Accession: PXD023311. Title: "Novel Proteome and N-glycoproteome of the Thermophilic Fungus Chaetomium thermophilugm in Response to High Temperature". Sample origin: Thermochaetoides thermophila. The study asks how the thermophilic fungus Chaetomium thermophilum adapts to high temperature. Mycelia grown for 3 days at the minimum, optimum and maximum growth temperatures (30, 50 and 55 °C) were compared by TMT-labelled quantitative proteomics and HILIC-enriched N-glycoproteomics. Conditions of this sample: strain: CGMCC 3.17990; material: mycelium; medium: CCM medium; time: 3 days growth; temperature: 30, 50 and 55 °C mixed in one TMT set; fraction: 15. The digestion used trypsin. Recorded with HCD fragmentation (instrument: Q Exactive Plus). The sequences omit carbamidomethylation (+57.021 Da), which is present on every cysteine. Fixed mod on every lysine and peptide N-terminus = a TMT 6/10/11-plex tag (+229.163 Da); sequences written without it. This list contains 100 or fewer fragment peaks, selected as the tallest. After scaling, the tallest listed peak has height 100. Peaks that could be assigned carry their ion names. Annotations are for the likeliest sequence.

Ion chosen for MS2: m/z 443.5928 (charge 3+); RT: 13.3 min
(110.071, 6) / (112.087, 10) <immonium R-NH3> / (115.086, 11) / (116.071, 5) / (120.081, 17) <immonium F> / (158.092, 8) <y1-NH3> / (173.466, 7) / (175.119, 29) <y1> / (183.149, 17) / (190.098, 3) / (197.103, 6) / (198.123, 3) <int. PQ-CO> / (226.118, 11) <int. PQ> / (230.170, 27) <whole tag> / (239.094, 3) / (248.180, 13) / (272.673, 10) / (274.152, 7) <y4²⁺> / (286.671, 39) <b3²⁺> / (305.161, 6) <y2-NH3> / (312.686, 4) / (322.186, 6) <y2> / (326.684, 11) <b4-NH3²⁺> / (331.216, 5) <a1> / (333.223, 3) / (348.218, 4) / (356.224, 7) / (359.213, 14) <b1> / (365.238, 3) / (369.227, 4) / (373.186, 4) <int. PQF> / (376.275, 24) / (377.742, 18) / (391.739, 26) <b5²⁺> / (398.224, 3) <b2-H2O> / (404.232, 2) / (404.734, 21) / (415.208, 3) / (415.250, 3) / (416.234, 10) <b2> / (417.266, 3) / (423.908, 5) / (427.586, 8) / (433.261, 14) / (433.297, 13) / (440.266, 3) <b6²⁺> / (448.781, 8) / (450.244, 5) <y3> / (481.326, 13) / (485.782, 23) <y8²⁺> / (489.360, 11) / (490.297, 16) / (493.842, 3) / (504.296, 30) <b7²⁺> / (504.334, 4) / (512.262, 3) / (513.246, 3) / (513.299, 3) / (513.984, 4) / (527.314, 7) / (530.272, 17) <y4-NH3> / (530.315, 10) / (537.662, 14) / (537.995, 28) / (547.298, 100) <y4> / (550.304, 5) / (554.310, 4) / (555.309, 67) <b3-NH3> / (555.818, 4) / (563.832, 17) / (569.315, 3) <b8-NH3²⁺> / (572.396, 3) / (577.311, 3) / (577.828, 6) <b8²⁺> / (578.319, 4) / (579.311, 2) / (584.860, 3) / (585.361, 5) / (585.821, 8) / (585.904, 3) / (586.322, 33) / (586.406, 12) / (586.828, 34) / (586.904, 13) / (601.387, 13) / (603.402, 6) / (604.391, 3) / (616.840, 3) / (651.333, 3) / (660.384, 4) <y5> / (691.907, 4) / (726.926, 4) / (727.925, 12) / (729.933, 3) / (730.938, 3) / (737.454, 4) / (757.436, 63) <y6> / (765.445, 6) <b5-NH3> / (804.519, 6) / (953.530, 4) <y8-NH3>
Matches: {"EGRPIPQFR": "99%"}
PTMs: only the fixed ones | Chemical formula: C57[13C]4H98N17[15N]O15 | Monoisotopic mass: 1327.7564 Da | Precursor error: +0.2 ppm | Organism: Chaetomium thermophilum | Precursor neutral mass: 1327.757 Da | Order taken from the database: none